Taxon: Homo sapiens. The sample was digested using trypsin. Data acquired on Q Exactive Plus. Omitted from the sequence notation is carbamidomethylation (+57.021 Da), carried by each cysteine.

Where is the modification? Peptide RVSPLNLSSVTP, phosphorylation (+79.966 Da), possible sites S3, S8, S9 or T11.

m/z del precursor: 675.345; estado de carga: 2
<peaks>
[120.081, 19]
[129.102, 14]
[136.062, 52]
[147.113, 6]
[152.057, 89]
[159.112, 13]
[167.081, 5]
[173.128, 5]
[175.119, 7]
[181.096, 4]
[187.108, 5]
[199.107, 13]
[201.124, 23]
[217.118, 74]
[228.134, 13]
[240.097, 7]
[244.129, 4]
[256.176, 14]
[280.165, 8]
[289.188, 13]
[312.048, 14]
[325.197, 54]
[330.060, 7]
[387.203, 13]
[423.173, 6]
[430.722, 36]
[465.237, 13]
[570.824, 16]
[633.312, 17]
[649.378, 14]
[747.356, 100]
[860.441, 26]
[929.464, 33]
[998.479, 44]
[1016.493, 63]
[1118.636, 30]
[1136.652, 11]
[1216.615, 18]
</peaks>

The peptide is RVS[Phospho]PLNLSSVTP, with the modification on S3. Fits S3, not S8: b7^2 at 430.722, b6 at 747.356 and b7 at 860.441. The fragment evidence, b7^2 at 430.722, b6 at 747.356 and b7 at 860.441, agrees with S3 but not with S9. The ions y2 at 217.118, b7^2 at 430.722 and b6 at 747.356 fit S3 and not T11.

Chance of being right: 0.99
Matched peaks: 217.118 y2 +TP | 256.176 b2 +RV | 423.173 b3 +S[Phospho] | 633.312 b5 +PL | 747.356 b6 +N | 860.441 b7 +L | 430.722 b7^2 | 199.107 y2-H2O | 325.197 b3-H3PO4 | 649.378 b6-H3PO4 | 929.464 b8-H2O | 465.237 b8-H2O^2 | 1016.493 b9-H2O | 1136.652 b11-H3PO4 | 1216.615 b11-H2O | 159.112 SV-CO internal | 173.128 LS-CO internal | 187.108 SV internal | 201.124 LS internal | 228.134 LN internal